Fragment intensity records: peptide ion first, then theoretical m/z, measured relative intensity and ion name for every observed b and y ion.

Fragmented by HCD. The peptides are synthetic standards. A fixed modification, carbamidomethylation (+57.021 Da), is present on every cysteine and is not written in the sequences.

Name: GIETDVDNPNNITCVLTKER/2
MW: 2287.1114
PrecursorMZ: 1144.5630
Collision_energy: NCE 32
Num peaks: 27
171.11 17 b2
175.12 23 y1
300.16 13 b3
304.16 19 y2
401.20 7 b4
432.26 17 y3
516.23 17 b5
533.30 30 y4
615.30 14 b6
646.39 35 y5
722.88 20 y12(2+)
730.33 7 b7
745.46 9 y6
779.90 22 y13(2+)
837.42 7 y14(2+)
886.95 10 y15(2+)
905.49 23 y7
994.99 12 y17(2+)
1006.53 59 y8
1059.51 12 y18(2+)
1119.62 18 y9
1233.66 12 y10
1282.59 5 b12
1347.70 13 y11
1444.76 100 y12
1558.80 29 y13
1673.83 35 y14

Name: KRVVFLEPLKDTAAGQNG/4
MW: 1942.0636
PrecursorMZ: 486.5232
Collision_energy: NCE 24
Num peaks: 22
190.08 26 y2
315.71 4 b5(2+)
372.25 12 b6(2+)
436.77 79 b7(2+)
442.60 4 b11(3+)
476.29 10 b12(3+)
485.30 19 b8(2+)
499.96 47 b13(3+)
523.64 100 b14(3+)
536.28 4 y11(2+)
541.84 11 b9(2+)
542.65 51 b15(3+)
585.34 49 b16(3+)
605.89 5 b10(2+)
623.35 7 b17(3+)
713.92 8 b12(2+)
743.49 5 b6
749.44 52 b13(2+)
784.96 20 b14(2+)
813.47 22 b15(2+)
872.54 20 b7
877.50 4 b16(2+)

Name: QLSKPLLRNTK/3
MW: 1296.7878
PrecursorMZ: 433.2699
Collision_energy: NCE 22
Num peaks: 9
147.11 4 y1
242.15 13 b2
421.27 65 y7(2+)
485.31 8 y8(2+)
528.83 100 y9(2+)
576.35 12 b10(2+)
585.37 28 y10(2+)
631.39 5 y5
841.53 10 y7

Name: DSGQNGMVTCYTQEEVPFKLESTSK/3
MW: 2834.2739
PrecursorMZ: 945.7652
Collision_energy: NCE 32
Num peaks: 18
147.11 20 y1
203.07 25 b2
234.14 15 y2
422.22 14 y4
518.79 13 y9(2+)
551.27 23 y5
664.35 14 y6
792.45 16 y7
893.45 15 y15(2+)
973.46 22 y16(2+)
1023.99 32 y17(2+)
1036.57 100 y9
1073.52 16 y18(2+)
1135.64 18 y10
1167.55 18 y20(2+)
1224.57 19 y21(2+)
1264.68 22 y11
1393.72 15 y12

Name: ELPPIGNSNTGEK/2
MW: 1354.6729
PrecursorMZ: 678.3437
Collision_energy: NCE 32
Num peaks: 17
147.11 3 y1
243.13 3 b2
276.16 1 y2
333.18 1 y3
340.19 1 b3
434.22 1 y4
437.24 1 b4
460.23 1 y9(2+)
508.75 15 y10(2+)
548.27 3 y5
557.28 100 y11(2+)
635.30 1 y6
749.34 1 y7
806.36 9 y8
919.45 4 y9
1016.50 11 y10
1113.55 5 y11

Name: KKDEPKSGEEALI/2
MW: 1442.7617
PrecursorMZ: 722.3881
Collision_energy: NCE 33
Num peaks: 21
132.10 6 y1
245.19 20 y2
257.20 11 b2
372.22 9 b3
500.26 6 b9(2+)
501.27 25 b4
564.78 17 b10(2+)
598.32 3 b5
600.30 99 b11(2+)
656.84 100 b12(2+)
658.34 9 y12(2+)
726.41 9 b6
813.45 6 b7
943.51 13 y9
999.51 6 b9
1072.55 4 y10
1128.55 9 b10
1187.58 9 y11
1199.59 26 b11
1312.67 5 b12
1315.67 4 y12

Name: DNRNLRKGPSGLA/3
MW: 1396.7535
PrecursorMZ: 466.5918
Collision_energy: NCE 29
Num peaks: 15
203.14 10 y2
230.08 1 b2
260.16 1 y3
385.21 4 b6(2+)
386.18 1 b3
449.25 3 b7(2+)
477.77 4 b8(2+)
500.22 1 b4
501.27 1 y6
526.29 2 b9(2+)
569.81 15 b10(2+)
598.32 100 b11(2+)
613.31 1 b5
641.87 4 y12(2+)
654.86 49 b12(2+)

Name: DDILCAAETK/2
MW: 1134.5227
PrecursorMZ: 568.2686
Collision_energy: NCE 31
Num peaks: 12
147.11 21 y1
231.06 29 b2
248.16 15 y2
344.15 46 b3
377.20 8 y3
396.70 7 y7(2+)
448.24 17 y4
457.23 10 b4
519.28 29 y5
679.31 100 y6
792.39 94 y7
905.48 12 y8

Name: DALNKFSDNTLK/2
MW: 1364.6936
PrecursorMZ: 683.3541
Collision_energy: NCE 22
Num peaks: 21
147.11 24 y1
187.07 19 b2
260.20 6 y2
300.16 27 b3
414.20 24 b4
475.29 68 y4
533.78 53 y9(2+)
542.29 14 b5
553.76 4 b10(2+)
590.31 52 y5
590.32 52 y10(2+)
625.84 82 y11(2+)
677.35 39 y6
689.36 16 b6
824.41 100 y7
891.42 54 b8
952.51 28 y8
1005.46 4 b9
1066.55 31 y9
1106.51 14 b10
1219.60 17 b11